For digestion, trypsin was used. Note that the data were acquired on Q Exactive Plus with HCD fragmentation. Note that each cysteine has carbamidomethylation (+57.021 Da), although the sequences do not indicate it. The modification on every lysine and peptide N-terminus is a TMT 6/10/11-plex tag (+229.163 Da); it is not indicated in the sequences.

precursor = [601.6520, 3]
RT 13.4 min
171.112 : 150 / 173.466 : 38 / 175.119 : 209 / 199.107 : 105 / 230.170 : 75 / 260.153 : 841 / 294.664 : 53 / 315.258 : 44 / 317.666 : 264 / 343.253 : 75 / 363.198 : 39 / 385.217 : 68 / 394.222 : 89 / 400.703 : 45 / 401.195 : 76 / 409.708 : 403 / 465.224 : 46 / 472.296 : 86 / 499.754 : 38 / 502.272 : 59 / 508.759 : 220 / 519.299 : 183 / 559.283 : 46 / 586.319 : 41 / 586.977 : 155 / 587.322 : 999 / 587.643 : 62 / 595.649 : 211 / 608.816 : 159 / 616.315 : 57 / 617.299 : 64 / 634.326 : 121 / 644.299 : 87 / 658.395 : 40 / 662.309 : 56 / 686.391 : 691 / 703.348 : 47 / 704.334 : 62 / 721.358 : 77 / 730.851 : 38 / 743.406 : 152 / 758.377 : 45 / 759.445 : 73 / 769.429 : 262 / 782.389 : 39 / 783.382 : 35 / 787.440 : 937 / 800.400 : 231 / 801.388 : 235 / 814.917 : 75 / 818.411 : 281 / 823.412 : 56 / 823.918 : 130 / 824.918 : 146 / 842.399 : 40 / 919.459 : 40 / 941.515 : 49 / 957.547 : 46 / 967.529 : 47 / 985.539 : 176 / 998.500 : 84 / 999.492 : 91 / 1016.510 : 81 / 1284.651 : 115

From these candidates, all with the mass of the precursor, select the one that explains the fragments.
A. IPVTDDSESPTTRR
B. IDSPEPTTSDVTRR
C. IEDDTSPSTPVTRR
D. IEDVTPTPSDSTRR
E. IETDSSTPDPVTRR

D
b and y ions matched to peaks: 4 for A, 4 for B, 7 for C, 22 for D and 7 for E.

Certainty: 99%
Peak assignments: 587.322 b3, 787.440 b5, 260.153 y4²⁺, 686.391 b4, 409.708 y7²⁺, 818.411 y7, 317.666 y5²⁺, 769.429 b5-H2O, 801.388 y7-NH3, 800.400 y7-H2O, 508.759 y9²⁺, 595.649 precursor-H2O³⁺, 175.119 y1, 519.299 y4, 985.539 b7, 608.816 y11²⁺, 171.112 internal TP-CO, 634.326 y5, 1284.651 b10, 199.107 internal TP, 999.492 y9-NH3, 644.299 internal PSDSTR, 472.296 b2, 998.500 y9-H2O, 1016.510 y9, 721.358 y6, 401.195 y7-NH3²⁺, 343.253 b1, 230.170 cleaved tag, 814.917 b13²⁺, 759.445 a5, 617.299 y5-NH3, 704.334 y6-NH3, 502.272 y4-NH3, 616.315 y5-H2O, 703.348 y6-H2O, 967.529 b7-H2O, 957.547 a7, 559.283 y10²⁺, 400.703 y7-H2O²⁺, 315.258 a1, 919.459 y8, 658.395 a4, 499.754 y9-H2O²⁺, 730.851 y13²⁺